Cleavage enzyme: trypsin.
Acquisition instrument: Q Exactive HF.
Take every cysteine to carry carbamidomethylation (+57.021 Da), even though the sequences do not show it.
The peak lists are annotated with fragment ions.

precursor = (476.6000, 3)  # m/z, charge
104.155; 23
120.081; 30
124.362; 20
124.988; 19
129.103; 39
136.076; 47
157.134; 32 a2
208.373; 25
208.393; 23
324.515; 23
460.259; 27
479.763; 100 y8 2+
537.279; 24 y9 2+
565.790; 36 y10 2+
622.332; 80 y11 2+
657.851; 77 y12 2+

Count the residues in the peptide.
Number of residues: 13.

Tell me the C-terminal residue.
That is arginine (R).

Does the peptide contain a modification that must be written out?
Yes, specifically deamidation on N5.

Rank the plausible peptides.
LALGN(+0.98)GLRGDVWR (almost certain)